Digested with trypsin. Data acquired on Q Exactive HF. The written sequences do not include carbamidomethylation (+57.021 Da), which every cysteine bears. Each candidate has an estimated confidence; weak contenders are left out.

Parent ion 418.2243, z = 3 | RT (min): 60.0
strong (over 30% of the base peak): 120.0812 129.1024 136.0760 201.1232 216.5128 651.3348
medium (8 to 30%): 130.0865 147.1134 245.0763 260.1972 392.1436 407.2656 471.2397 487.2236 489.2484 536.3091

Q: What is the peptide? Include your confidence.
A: KQMTLDEFLK
Probability: 99%

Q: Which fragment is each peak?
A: 120.0812 F immonium, 129.1024 y1-18, 130.0865 y1-17, 147.1134 y1, 245.0763 int. DE, 260.1972 y2, 392.1436 int. DEF, 407.2656 y3, 471.2397 b4-18, 489.2484 b4, 536.3091 y4, 651.3348 y5

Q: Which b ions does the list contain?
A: b4.

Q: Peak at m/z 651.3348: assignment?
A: m/z 651.3348 corresponds to y5, i.e. the last 5 residues (DEFLK), charge 1+.

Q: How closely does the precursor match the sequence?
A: Taking 418.2250 as the calculated m/z, the error equals -1.8 ppm.